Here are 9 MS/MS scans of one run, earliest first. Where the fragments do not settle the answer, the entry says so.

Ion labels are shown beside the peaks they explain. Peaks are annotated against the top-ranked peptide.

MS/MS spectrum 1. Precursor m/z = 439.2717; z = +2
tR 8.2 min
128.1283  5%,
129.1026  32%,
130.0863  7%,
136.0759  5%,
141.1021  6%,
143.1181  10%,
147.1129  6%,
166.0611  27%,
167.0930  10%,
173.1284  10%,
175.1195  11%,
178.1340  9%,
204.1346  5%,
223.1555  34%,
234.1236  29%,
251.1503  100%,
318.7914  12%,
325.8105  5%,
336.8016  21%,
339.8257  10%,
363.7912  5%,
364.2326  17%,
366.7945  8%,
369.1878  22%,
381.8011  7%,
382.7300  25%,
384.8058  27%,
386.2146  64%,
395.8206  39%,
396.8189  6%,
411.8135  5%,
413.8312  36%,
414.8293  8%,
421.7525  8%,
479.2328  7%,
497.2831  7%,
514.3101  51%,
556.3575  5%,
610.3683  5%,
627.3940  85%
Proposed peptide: none found
Observed mass: 876.529 Da

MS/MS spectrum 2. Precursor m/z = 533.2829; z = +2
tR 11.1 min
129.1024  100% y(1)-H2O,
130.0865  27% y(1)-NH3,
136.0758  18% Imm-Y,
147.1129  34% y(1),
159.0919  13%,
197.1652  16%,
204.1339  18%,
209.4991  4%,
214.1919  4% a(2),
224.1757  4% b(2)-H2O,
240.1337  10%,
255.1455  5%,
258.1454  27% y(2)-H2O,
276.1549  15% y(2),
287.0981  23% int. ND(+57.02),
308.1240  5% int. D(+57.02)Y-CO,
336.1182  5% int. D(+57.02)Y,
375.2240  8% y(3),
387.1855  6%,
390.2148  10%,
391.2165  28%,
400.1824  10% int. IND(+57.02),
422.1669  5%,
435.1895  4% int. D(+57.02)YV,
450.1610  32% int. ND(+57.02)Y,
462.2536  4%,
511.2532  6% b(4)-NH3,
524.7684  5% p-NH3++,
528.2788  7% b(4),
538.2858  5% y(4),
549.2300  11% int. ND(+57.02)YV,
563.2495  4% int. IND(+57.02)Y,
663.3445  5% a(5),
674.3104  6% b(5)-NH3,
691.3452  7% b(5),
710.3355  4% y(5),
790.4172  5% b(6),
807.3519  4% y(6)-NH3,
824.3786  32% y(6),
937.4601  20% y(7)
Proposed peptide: KIND(+57.02)YVEK (fairly high)
Modified residues: carbamidomethylation on D4
Elemental formula: C47H76N12O16
Explained intensity: 78%
Bond coverage: 7 of 7
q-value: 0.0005
Organism: Bos taurus
Observed mass: 1064.551 Da
Residues the ladder does not order: none

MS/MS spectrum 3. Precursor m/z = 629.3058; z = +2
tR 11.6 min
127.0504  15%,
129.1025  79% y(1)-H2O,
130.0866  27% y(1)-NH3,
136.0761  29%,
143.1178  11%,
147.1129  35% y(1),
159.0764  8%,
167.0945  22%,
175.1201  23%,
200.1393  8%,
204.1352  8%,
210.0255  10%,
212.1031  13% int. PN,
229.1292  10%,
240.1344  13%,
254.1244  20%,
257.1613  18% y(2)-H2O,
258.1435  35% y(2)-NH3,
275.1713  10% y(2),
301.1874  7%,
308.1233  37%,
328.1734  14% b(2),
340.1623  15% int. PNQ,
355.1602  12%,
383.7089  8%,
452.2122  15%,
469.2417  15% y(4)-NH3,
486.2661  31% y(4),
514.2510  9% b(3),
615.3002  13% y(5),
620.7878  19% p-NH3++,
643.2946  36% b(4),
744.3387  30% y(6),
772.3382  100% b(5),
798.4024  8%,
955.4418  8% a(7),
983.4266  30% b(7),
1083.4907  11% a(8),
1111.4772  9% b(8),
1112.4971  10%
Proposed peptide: (+57.02)-NRWEEPNQK (medium)
Observed mass: 1256.597 Da

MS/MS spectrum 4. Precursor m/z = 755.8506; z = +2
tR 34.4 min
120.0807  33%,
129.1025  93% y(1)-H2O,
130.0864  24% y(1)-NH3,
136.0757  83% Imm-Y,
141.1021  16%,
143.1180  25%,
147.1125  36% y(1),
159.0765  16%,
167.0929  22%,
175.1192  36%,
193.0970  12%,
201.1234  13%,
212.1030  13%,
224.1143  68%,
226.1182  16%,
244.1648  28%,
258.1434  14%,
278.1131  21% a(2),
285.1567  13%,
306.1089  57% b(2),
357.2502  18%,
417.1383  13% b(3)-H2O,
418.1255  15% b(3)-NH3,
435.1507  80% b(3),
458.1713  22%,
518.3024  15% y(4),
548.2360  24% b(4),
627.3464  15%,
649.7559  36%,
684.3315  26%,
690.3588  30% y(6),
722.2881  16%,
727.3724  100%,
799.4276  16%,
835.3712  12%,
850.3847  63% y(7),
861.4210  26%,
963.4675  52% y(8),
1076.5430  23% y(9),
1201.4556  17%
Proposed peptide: (+27.99)-NYELLC(+57.02)GDNTRK (medium)
Observed mass: 1509.687 Da

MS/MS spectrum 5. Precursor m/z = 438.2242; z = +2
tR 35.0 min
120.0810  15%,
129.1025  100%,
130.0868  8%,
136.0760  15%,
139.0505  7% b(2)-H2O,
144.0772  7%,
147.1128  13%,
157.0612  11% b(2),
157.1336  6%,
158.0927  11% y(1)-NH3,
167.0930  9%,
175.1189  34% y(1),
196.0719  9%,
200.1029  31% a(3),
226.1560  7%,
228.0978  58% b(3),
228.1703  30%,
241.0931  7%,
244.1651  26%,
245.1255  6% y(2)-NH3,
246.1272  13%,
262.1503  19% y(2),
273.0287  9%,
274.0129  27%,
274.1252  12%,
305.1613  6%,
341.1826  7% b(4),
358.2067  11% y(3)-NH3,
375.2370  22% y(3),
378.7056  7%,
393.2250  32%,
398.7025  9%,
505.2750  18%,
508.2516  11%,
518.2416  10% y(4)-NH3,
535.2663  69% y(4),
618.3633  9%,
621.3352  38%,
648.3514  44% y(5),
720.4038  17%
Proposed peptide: (+27.99)-AGALC(+57.02)LSR (fairly high)
Modified residues: formylation on the N-terminus and carbamidomethylation on C5
Elemental formula: C35H62N12O12S
Explained intensity: 43%
Bond coverage: 6 of 7
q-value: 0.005
Organism: Bos taurus
Observed mass: 874.434 Da
Residues the ladder does not order: A1-G2

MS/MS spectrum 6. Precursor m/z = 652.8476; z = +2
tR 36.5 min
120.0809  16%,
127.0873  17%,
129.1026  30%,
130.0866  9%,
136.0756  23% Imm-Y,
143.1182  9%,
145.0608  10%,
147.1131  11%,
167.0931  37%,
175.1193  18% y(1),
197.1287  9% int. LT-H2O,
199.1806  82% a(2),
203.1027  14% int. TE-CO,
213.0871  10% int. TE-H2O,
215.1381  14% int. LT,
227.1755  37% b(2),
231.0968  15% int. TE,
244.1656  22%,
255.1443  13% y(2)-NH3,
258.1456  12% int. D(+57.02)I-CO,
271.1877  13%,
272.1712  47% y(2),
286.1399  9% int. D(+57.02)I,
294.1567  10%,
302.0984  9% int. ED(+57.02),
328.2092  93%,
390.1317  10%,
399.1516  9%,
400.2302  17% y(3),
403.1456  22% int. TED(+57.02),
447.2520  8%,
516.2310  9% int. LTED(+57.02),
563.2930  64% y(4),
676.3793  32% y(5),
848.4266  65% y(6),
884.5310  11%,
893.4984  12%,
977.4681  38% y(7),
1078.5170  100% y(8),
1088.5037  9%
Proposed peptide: LLTED(+57.02)IYQPR (medium)
Observed mass: 1303.681 Da

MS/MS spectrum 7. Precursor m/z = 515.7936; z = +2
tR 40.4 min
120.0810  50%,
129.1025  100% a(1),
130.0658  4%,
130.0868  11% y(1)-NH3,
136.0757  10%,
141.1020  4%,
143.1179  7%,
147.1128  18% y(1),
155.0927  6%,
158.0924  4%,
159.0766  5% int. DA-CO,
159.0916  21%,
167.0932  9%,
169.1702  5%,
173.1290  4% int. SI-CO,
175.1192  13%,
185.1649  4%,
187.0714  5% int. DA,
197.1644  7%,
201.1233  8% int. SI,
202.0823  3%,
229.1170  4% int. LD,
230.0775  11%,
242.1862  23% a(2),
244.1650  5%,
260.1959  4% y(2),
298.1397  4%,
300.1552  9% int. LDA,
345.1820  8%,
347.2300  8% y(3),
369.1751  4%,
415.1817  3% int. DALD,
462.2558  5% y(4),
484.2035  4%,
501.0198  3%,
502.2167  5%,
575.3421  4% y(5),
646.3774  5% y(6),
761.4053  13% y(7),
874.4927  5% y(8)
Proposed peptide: (+57.02)-VLDALDSIK (fairly high)
Modified residues: carbamidomethylation on the N-terminus
Elemental formula: C45H79N11O16
Explained intensity: 55%
Bond coverage: 8 of 8
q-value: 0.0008
Organism: Bos taurus
Observed mass: 1029.573 Da
Residues the ladder does not order: none

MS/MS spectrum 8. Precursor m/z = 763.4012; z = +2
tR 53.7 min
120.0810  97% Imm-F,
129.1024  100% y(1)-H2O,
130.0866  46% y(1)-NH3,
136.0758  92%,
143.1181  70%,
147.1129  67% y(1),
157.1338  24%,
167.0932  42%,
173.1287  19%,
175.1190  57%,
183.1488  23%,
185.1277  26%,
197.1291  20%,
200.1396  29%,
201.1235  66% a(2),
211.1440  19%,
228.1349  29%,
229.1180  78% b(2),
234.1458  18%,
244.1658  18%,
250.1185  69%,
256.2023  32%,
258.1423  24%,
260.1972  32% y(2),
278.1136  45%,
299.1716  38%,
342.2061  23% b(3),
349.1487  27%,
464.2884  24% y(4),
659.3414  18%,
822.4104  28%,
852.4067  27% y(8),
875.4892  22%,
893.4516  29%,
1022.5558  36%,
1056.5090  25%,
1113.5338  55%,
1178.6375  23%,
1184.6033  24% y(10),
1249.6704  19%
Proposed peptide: DLLFK(+57.02)DSADGFLK (low) / DLLFKDSAD(+57.02)GFLK (very low) / DLLFKD(+57.02)SADGFLK (very low)
Observed mass: 1524.788 Da

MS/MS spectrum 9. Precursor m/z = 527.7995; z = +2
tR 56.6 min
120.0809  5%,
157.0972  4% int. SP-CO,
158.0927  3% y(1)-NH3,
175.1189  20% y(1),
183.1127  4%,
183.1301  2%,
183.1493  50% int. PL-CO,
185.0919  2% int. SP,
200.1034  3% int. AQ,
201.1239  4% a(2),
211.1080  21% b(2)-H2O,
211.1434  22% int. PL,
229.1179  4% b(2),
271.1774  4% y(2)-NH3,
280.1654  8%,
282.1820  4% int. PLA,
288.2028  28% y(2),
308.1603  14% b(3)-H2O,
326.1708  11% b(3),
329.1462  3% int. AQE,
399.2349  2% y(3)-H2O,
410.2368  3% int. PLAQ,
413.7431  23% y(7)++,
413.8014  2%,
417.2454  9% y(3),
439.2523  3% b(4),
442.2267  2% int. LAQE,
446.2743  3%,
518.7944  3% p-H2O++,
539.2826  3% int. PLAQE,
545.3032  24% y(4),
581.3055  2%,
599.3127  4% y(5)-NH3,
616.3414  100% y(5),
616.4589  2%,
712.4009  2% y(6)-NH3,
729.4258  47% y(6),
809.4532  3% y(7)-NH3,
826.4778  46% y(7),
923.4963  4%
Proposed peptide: (+27.99)-LSPLAQELR (fairly high)
Modified residues: formylation on the N-terminus
Elemental formula: C46H79N13O15
Explained intensity: 94%
Bond coverage: 7 of 8
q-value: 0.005
Organism: Bos taurus
Observed mass: 1053.584 Da
Residues the ladder does not order: L1-S2

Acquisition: Sample origin: Megalocytivirus sp. Genome sequencing and label-free proteomics of a megalocytivirus strain isolated from large yellow croaker, aimed at cataloguing the viral proteins. One run analyses the supernatant of virus-infected MFF-1 cells and one analyses sucrose-gradient purified virions. Lysis in urea/SDS buffer, reduction with DTT, alkylation with iodoacetamide, acetone precipitation, trypsin digestion, C18 desalting; nanoLC C18 with Q Exactive HF, data-dependent acquisition, m/z 350-1500. Recorded for this sample: strain: FD201807; material: supernatant of virus-infected cells; genome: OQ475017. Protein cleavage by trypsin. For these measurements the instrument was Q Exactive HF and fragmentation was done by HCD.